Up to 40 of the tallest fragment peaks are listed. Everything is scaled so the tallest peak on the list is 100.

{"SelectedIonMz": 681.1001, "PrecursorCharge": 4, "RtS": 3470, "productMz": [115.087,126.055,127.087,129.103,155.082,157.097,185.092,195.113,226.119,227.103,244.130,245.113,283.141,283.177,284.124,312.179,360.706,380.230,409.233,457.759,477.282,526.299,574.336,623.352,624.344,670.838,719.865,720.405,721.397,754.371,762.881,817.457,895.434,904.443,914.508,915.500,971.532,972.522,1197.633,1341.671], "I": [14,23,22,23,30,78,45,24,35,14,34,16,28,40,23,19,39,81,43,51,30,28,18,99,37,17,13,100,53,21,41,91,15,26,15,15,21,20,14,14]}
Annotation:
* 244.13 = y2
* 526.30 = y5
* 623.35 = y6
* 312.18 = y6^2
* 720.41 = y7
* 360.71 = y7^2
* 817.46 = y8
* 409.23 = y8^2
* 914.51 = y9
* 457.76 = y9^2
* 971.53 = y10
* 1197.63 = y12
* 185.09 = b2
* 762.88 = b16^2
* 904.44 = b19^2
* 226.12 = y2-H2O
* 227.10 = y2-NH3
* 754.37 = b16-NH3^2
* 895.43 = b19-H2O^2
* 157.10 = a2
* 127.09 = internal-PG-CO
* 155.08 = internal-PG
* 195.11 = internal-PP
* 283.14 = internal-PQG
* 283.18 = internal-PGK
* 284.12 = internal-PQ(deam)G
* 380.23 = internal-PPGK
* 477.28 = internal-PPGKP
* 574.34 = internal-PPPPGK
Candidate: SPPGKPQGPPPQGGNQPQ(deam)GPPPPPGKPQ (medium, 80%)

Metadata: Material from Homo sapiens was analysed. Conditions of this sample: material: stimulated saliva; extract: LysC and trypsin digest; method: nano-LC C18 reversed phase, Q Exactive HF, top12 DDA HCD. Tandem mass spectra were obtained by HCD.